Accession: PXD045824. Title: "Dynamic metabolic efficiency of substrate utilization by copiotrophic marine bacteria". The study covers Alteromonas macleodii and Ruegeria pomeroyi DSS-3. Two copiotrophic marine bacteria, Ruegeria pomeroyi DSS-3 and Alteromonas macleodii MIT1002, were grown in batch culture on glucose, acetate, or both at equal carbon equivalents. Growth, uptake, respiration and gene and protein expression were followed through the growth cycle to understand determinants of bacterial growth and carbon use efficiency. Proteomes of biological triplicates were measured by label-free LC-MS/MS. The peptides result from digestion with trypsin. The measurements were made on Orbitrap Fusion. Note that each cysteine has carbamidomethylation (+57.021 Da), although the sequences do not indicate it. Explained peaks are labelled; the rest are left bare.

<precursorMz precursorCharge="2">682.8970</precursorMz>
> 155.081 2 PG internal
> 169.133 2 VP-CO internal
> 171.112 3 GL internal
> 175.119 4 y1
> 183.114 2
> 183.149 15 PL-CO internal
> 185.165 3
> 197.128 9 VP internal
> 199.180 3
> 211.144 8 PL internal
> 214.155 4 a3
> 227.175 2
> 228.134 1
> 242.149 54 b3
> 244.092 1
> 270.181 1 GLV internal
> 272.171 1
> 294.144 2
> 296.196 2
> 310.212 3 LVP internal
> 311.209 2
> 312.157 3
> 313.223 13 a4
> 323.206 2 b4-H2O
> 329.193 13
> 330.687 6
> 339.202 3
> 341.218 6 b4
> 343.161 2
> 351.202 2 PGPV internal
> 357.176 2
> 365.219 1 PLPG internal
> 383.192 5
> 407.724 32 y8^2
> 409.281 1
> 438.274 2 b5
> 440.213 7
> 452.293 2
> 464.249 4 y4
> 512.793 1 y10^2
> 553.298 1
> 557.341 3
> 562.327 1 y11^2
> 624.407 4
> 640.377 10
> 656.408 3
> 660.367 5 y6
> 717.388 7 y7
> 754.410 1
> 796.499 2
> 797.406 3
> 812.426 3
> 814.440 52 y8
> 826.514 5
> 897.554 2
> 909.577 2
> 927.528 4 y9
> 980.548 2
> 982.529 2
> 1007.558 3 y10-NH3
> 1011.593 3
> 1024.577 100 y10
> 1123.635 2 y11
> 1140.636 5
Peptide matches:
- AGLVPLPGPVTSTR: near certain
Modified residues: none; Formula: C61H105N17O18; Calculated monoisotopic mass: 1363.7823 Da; Precursor error: -2.1 ppm; Matched intensity: 75%; Bond coverage: 8 of 13; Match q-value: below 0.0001; Source protein: Dihydroorotate dehydrogenase (quinone) (pyrD, Q5LPE1); Location: 28-41; Order taken from the database: A1-L3, P9-V10, T11-T13